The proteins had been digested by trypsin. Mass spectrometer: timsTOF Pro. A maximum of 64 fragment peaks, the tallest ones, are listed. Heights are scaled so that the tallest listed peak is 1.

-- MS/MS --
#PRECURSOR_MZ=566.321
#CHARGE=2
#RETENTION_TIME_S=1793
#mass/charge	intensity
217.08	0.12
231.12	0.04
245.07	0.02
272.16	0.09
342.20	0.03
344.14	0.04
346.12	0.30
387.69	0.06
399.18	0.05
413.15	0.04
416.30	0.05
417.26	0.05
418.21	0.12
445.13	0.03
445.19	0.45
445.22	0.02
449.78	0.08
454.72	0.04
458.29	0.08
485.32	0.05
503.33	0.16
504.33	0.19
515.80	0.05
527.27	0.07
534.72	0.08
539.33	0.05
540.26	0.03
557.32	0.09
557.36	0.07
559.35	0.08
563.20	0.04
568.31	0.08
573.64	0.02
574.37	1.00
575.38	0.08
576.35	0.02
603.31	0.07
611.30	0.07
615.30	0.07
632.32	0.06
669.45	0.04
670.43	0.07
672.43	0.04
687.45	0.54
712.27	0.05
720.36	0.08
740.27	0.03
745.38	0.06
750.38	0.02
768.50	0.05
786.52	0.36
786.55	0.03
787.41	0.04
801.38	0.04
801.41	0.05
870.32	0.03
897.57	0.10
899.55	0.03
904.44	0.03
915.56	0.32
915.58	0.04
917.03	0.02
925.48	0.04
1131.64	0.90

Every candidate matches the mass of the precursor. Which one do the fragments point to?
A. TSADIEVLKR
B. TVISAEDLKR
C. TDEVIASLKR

It's C: TDEVIASLKR. Matches (b and y ions) = 2 for A, 2 for B and 11 for C.

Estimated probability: 99%
Annotation: b2+ 217.08; internal EVI 342.20; internal DEV 344.14; b3+ 346.12; y3+ 416.30; b4+ 445.19; y8-NH3++ 449.78; y8++ 458.29; y4-H2O+ 485.32; y4+ 503.33; y9++ 515.80; b5-H2O+ 540.26; precursor-H2O++ 557.32; y5+ 574.37; b6-H2O+ 611.30; y6-H2O+ 669.45; y6-NH3+ 670.43; y6+ 687.45; y7-H2O+ 768.50; y7+ 786.52; y8-H2O+ 897.57; y8+ 915.56; precursor+ 1131.64